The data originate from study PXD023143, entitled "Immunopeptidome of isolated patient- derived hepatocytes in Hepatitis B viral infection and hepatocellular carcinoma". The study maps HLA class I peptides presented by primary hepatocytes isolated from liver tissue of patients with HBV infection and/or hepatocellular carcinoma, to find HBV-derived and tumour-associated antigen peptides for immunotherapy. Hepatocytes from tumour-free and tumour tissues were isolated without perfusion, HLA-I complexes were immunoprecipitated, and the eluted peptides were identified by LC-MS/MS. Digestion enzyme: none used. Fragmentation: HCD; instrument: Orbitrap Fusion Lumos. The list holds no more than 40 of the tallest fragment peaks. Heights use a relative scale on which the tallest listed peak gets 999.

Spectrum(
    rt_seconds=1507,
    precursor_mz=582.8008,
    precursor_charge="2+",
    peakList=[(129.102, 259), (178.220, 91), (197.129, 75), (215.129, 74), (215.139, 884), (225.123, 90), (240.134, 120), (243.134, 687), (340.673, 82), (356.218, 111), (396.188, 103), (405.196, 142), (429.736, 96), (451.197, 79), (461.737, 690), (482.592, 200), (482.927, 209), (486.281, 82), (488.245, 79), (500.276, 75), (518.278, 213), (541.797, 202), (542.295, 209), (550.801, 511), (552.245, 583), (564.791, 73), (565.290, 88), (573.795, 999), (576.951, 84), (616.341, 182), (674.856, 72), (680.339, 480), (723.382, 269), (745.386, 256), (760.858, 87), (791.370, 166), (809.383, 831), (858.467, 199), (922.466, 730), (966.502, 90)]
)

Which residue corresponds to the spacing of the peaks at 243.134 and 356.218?
Measured gap 113.084 versus residue mass 113.084: a match to leucine or isoleucine (L/I).

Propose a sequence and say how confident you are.
#1 EIIEKTREM[+15.9949], 99%

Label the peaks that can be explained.
451.197 is y(3), 552.245 is y(4), 680.339 is y(5), 340.673 is y(5)^2+, 809.383 is y(6), 405.196 is y(6)^2+, 922.466 is y(7), 461.737 is y(7)^2+, 518.278 is y(8)^2+, 243.134 is b(2), 356.218 is b(3), 500.276 is b(8)^2+, 488.245 is y(4)-64, 616.341 is y(5)-64, 745.386 is y(6)-64, 791.370 is y(6)-18, 396.188 is y(6)-18^2+, 858.467 is y(7)-64, 429.736 is y(7)-64^2+, 486.281 is y(8)-64^2+, 225.123 is b(2)-18, 215.139 is a(2), 550.801 is precursor-64^2+, 573.795 is precursor-18^2+